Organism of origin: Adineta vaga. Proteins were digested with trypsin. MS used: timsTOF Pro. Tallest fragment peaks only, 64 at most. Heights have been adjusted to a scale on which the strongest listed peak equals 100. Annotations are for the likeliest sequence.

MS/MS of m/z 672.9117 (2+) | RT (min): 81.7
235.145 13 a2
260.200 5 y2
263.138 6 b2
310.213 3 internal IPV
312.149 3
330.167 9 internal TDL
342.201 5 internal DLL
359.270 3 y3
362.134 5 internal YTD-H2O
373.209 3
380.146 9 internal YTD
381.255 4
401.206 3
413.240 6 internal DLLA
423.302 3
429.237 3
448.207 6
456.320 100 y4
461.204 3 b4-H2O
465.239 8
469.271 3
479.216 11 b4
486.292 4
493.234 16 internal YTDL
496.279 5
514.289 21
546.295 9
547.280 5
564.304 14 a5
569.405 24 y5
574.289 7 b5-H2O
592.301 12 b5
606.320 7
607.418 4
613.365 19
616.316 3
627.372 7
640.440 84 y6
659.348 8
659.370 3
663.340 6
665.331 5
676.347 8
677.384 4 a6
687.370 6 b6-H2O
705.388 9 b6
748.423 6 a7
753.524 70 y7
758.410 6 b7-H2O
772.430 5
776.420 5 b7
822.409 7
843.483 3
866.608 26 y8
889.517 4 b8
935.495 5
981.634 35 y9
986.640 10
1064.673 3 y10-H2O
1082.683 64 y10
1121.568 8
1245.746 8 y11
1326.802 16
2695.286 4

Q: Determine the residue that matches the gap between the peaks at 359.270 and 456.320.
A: Measured gap 97.050 versus residue mass 97.053: a match to proline (P).

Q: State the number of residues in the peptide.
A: 12 residues in total.

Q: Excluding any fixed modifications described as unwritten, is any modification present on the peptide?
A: Nope.

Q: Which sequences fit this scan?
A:
1) VYTDLLAIPVIK [99%]

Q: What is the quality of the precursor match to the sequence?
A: The error is +1.8 ppm relative to the theoretical m/z of 672.9105.

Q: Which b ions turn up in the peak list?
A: b2, b4, b5, b6, b7 and b8.